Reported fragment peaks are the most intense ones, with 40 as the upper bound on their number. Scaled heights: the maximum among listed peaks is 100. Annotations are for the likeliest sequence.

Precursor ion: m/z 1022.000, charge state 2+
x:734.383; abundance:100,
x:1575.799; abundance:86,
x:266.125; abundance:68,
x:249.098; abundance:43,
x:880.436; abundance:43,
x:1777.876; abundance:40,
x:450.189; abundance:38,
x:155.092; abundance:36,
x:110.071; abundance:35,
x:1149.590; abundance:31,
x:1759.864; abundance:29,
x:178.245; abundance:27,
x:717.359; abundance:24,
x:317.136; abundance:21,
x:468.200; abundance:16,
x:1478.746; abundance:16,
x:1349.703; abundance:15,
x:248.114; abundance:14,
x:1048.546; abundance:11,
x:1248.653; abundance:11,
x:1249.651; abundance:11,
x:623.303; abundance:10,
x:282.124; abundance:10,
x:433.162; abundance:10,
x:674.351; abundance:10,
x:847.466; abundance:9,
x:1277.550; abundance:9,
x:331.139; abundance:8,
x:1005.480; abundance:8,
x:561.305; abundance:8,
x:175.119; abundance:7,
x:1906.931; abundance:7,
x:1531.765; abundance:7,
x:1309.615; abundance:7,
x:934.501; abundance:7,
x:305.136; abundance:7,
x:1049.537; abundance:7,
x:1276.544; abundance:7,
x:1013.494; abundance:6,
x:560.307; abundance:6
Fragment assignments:
y1 +R: 175.12
y6: 734.38
y7 +I: 847.47
y8 +S: 934.50
y9 +N: 1048.55
y10 +T: 1149.59
y11 +V: 1248.65
y12 +T: 1349.70
y13 +E: 1478.75
y14 +P: 1575.80
y15 +W(+15.99): 1777.88
b2 +HQ: 266.13
b3 +W(+15.99): 468.20
b11: 1309.62
y6-NH3: 717.36
y15-H2O: 1759.86
y15-H2O++: 880.44
b2-H2O: 248.11
b2-NH3: 249.10
b3-H2O: 450.19
precursor-NH3++: 1013.49
internal-QW(+15.99): 331.14
immonium H: 110.07
y11 13C: 1249.65
Assignment: HQW(+15.99)PETVTNSIPPYTTR 90%
Mods: oxidation on W3
Formula: C91H135N25O29
Theoretical neutral mass: 2041.9858 Da
Bond coverage: 11 of 16
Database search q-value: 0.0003
Neutral mass: 2041.985 Da

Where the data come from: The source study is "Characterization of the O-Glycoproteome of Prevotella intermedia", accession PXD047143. This one is from Prevotella intermedia ATCC 25611 = DSM 20706. Conditions of this sample: strain: ATCC 25611. Proteins were proteolysed with trypsin. The mass spectrometer used for acquisition was Orbitrap Fusion Lumos.